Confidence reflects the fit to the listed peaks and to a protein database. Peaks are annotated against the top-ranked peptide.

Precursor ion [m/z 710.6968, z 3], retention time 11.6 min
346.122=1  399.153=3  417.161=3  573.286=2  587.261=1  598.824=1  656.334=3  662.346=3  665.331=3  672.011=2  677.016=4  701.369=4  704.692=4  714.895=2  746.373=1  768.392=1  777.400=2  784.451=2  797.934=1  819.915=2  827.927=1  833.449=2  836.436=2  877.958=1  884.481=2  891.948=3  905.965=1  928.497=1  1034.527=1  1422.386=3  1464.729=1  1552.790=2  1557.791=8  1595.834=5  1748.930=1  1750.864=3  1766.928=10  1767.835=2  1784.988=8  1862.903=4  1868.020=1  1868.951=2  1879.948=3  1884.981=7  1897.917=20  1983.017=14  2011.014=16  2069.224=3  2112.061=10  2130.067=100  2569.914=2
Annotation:
ion	m/z
b_3	346.12
b_4-H2O	399.15
b_4	417.16
y_5	573.29
b_6	587.26
y_6	701.37
parent-H2O^3+	704.69
y_12^2+	714.90
b_15^2+	827.93
y_16-NH3^2+	884.48
b_16^2+	891.95
b_14	1557.79
y_16-H2O	1766.93
y_16	1784.99
y_17-H2O	1868.02
y_17-NH3	1868.95
b_17-H2O	1879.95
b_17	1897.92
y_18-H2O	1983.02
b_18	2011.01
parent	2130.07
First choice: [Acetyl]-SDTAVADTRRLNSKPQDLT (99%)
Mass error: -1.3 ppm
Matched intensity: 73%
Cleavages seen: 10 of 18
Protein's organism: Mus musculus
Neutral mass: 2129.069 Da

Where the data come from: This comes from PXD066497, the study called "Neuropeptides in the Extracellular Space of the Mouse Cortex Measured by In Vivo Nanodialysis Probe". Organism(s): Mus musculus. The workflow contained no protease digestion step. Measurements were performed with timsTOF Pro as the instrument.